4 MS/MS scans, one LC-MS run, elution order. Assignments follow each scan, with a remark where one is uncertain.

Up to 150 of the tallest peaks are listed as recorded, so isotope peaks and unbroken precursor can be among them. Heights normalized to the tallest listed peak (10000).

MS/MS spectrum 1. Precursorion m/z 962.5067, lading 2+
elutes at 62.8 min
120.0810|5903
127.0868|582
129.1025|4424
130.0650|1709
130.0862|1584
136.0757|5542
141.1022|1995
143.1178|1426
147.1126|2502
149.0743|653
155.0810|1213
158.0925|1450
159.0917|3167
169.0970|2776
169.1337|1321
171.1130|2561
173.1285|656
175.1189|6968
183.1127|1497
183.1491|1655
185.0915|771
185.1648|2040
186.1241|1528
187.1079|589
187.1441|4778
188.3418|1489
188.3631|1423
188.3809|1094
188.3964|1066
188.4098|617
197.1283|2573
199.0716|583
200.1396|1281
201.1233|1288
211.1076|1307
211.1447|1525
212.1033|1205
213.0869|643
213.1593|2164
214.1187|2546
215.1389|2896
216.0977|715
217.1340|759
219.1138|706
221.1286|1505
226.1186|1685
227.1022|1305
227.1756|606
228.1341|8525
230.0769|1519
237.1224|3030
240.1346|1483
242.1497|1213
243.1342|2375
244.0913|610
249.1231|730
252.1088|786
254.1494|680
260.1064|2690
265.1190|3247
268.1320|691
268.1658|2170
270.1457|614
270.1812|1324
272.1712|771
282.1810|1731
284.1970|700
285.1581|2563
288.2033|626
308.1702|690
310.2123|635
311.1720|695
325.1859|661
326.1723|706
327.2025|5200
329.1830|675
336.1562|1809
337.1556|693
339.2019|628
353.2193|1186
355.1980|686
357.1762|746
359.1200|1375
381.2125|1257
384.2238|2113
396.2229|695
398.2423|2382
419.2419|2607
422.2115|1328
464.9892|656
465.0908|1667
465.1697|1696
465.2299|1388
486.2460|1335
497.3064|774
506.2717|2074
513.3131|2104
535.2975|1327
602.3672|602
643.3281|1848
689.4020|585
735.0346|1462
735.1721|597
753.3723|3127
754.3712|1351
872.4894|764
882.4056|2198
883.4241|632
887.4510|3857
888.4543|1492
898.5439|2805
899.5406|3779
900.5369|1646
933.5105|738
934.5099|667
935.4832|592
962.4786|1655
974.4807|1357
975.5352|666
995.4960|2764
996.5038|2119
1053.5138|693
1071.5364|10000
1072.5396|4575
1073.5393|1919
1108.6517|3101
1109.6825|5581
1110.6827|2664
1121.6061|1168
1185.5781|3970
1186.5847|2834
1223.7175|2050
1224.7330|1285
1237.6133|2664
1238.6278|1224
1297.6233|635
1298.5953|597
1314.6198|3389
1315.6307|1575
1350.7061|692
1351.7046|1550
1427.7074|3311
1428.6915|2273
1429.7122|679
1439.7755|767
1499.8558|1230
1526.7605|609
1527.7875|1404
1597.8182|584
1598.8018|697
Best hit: LNVAVLENPSPFHSPFR
Confidence in the match: very high, 99%
Modifications: none; Elemental formula: C89H134N24O24; Cleavages seen: 13 of 16; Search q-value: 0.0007; Source protein: Histone chaperone ASF1B (ASF1B, Q9NVP2); Termini: one end was not made by the enzyme
What each peak is: immonium F 120.0810, y1-17 158.0925, y1 175.1189, a2 200.1396, b2-17 211.1076, b2 228.1341, internal-VAV 270.1812, internal-AVL 284.1970, internal-NVA 285.1581, b3 327.2025, internal-LEN 357.1762, b4-17 381.2125, internal-NVAV 384.2238, b4 398.2423, y3 419.2419, b5 497.3064, y4 506.2717, y5 643.3281, y7 887.4510, y7+i 888.4543, b9-17 933.5105, b9-17+i 934.5099, y8 974.4807, y9 1071.5364, y9+i 1072.5396, y9+2i 1073.5393, y10 1185.5781, y10+i 1186.5847, y11 1314.6198, y11+i 1315.6307, y12 1427.7074, y13 1526.7605, y14 1597.8182

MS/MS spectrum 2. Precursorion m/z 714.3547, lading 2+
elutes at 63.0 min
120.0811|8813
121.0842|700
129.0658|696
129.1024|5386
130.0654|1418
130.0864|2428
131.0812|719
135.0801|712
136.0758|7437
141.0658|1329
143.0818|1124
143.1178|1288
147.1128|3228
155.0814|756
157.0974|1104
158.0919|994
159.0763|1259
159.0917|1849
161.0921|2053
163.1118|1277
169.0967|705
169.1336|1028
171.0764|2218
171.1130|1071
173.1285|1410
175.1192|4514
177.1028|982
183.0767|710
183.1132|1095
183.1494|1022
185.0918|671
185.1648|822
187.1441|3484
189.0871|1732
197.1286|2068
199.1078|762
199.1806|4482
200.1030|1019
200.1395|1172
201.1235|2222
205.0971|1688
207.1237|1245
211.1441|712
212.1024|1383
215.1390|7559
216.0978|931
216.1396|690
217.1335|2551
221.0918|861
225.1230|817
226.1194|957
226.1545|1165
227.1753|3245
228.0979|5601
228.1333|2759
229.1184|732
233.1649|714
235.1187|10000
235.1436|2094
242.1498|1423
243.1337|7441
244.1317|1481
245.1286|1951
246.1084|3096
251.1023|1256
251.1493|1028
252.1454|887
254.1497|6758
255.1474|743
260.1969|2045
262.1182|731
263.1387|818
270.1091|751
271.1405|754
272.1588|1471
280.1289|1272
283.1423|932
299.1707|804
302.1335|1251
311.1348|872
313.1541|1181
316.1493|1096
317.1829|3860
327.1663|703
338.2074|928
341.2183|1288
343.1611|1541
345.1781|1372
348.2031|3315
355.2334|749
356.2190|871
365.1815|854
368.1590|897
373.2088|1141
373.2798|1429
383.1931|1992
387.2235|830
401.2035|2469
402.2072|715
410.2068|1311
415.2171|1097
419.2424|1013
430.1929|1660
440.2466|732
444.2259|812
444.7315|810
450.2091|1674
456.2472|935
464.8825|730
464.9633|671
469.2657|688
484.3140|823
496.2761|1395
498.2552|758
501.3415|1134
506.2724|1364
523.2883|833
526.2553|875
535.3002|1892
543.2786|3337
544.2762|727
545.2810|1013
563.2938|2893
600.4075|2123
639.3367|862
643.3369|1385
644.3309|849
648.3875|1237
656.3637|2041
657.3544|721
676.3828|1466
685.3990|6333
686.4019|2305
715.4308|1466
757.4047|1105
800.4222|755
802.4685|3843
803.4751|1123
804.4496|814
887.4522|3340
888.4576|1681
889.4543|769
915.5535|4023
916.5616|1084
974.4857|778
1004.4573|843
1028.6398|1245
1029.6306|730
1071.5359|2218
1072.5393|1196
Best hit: LENPSPFHSPFR
Confidence in the match: moderate, 80%
What each peak is: immonium F 120.0811, immonium F+i 121.0842, y1-17 158.0919, y1 175.1192, a2 215.1390, b2-18 225.1230, b2 243.1337, y3 419.2424, y7(2+) 444.2259, y7(2+)+i 444.7315, y4 506.2724, y5 643.3369, y7 887.4522, y7+i 888.4576, y7+2i 889.4543, y8 974.4857, y9 1071.5359, y9+i 1072.5393

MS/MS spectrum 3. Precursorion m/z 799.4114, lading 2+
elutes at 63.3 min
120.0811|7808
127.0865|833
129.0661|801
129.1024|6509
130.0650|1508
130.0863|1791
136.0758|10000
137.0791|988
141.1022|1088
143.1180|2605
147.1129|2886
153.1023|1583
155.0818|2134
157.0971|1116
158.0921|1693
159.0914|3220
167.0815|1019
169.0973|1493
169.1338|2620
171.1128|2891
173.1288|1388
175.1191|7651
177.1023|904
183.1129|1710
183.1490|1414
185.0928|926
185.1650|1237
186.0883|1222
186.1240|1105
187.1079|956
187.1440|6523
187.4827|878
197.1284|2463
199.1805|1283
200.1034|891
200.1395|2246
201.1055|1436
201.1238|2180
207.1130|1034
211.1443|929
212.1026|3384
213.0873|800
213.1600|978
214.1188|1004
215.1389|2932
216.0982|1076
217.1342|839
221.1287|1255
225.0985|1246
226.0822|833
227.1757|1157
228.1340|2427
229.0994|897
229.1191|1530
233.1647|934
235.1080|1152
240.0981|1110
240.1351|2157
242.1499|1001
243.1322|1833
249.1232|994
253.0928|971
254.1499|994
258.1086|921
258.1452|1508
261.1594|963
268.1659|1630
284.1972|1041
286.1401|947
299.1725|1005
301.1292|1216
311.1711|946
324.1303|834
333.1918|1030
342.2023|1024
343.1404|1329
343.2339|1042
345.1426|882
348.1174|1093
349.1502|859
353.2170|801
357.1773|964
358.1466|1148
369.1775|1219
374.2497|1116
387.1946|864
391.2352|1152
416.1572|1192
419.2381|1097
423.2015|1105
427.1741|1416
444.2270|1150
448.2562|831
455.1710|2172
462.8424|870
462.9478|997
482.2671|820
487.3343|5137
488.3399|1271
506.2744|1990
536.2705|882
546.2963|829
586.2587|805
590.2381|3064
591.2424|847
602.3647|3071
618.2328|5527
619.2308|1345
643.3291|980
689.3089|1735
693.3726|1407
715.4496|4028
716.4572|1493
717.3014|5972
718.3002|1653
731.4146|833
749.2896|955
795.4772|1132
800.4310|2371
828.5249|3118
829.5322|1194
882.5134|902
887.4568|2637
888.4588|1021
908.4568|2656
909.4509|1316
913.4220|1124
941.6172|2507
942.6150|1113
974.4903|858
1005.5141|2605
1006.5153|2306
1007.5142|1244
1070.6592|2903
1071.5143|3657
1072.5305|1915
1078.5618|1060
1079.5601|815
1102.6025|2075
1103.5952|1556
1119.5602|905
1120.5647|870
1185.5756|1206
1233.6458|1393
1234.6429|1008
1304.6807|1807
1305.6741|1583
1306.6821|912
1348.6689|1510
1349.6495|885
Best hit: AVLENPSPFHSPFR
Confidence in the match: high, 85%
Modifications: none; Elemental formula: C74H108N20O20; Cleavages seen: 10 of 13; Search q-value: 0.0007; Source protein: Histone chaperone ASF1B (ASF1B, Q9NVP2); Termini: one end was not made by the enzyme
What each peak is: immonium F 120.0811, a2 143.1180, b2-18 153.1023, y1-17 158.0921, b2 171.1128, y1 175.1191, b3 284.1972, y3 419.2381, y7(2+) 444.2270, y4 506.2744, y9(2+) 536.2705, y5 643.3291, y7 887.4568, y7+i 888.4588, y8 974.4903, y10 1185.5756

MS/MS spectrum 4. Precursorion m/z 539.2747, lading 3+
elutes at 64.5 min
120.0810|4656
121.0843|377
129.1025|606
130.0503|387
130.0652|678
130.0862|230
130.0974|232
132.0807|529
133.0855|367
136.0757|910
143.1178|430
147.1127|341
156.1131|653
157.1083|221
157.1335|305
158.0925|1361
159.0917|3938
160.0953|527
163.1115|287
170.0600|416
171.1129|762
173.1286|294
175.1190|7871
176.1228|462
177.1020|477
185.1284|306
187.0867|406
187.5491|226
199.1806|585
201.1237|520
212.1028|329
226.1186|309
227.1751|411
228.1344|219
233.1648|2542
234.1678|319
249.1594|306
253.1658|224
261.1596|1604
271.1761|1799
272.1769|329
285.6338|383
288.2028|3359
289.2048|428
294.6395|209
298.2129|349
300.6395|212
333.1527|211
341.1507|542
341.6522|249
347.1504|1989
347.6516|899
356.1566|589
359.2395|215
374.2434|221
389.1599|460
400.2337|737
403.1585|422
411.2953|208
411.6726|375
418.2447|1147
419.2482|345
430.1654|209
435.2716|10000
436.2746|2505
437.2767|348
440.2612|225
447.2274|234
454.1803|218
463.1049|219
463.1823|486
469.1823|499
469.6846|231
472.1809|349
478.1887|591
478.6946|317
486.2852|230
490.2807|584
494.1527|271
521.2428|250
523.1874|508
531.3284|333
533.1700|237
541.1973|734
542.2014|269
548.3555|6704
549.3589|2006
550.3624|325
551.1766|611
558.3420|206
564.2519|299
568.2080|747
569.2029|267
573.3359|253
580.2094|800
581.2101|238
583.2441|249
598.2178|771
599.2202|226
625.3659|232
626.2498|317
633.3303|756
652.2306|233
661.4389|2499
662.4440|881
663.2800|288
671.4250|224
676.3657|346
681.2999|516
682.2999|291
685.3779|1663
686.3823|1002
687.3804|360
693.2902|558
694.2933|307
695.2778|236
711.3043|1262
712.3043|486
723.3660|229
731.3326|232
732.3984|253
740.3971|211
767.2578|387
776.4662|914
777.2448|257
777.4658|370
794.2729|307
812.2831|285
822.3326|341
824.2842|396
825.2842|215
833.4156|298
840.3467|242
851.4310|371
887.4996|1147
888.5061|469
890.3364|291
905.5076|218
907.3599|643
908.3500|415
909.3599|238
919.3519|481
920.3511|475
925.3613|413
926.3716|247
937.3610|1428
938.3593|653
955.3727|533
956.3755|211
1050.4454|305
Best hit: not identified

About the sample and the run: The sample was sourced from Homo sapiens. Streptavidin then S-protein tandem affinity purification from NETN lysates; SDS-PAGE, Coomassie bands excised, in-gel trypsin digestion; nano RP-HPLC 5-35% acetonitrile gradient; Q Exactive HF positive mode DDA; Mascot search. Sample details: strain: HEK293T; material: cells; genotype: overexpression of SFB-tagged ASF1B; treatment: bait: SFB-ASF1B; extract: tandem affinity purification. Protease for the digest: trypsin. The measurements used Q Exactive HF as the mass spectrometer and HCD for fragmentation.